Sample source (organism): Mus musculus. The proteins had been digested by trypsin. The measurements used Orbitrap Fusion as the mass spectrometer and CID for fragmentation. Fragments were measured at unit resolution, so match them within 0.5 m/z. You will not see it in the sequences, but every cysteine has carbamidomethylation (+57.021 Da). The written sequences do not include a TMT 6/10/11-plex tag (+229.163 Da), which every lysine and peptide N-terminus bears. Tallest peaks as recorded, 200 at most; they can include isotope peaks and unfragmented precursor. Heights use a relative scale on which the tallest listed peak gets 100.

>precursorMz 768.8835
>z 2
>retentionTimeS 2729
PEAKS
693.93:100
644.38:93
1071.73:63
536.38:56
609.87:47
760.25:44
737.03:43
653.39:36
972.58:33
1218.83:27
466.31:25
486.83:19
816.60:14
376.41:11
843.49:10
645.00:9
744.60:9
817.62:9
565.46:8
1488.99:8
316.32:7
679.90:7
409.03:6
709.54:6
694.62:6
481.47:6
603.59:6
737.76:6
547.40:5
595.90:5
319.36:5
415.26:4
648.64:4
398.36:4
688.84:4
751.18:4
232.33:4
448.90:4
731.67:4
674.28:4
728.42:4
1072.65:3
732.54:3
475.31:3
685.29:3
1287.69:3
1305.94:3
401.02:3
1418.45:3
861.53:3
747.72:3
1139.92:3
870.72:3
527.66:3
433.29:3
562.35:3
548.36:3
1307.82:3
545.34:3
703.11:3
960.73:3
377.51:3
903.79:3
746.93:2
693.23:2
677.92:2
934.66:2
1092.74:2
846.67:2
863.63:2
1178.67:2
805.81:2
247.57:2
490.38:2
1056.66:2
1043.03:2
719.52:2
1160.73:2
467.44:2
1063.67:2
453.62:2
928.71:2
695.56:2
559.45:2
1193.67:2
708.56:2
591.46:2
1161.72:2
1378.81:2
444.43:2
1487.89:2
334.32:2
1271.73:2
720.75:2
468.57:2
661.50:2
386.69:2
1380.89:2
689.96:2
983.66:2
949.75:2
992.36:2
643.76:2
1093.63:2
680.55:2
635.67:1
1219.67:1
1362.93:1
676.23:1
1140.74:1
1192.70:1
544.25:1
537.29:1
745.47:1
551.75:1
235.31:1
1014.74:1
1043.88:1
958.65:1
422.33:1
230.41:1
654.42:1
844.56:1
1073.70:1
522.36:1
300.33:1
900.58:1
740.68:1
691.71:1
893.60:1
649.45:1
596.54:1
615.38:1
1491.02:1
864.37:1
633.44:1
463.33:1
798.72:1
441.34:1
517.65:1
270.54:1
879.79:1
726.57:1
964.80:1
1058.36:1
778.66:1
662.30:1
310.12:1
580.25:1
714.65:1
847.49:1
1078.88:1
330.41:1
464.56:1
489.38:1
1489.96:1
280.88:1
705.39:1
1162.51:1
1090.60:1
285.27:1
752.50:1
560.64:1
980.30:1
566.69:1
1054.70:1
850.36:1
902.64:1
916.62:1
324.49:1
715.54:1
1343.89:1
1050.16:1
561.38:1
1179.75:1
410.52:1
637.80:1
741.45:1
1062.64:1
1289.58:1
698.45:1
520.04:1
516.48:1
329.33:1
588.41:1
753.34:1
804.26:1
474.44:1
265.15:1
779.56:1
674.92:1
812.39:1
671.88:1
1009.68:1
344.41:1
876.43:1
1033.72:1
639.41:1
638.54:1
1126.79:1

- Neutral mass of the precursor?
  The calculation (m/z − 1.00728) × 2 returns 1535.752 Da.

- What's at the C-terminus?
  N = asparagine.

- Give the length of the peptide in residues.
  Residue count: 11.

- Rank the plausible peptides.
  NHYQAEVFSVN
Confidence: high, 99%
Other possibilities: none

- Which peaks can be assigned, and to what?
    644.38 b3
  1071.73 b7
  536.38 b7 2+
  609.87 b8 2+
  760.25 prec-H2O 2+
  653.39 b9 2+
  972.58 b6
  1218.83 b8
  466.31 y4
  486.83 b6 2+
  843.49 b5
  744.60 a4
  565.46 y5
  316.32 a1
  481.47 b2
  547.40 y5-H2O
  319.36 y3
  232.33 y2
  1072.65 b7 isotope
  1287.69 b9-H2O
  1305.94 b9
  1056.66 y9
  467.44 y4 isotope
  1219.67 b8 isotope
  844.56 b5 isotope

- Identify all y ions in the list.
  y2, y3, y4, y5 and y9.

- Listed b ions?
  b2, b3, b5, b6, b7, b8 and b9.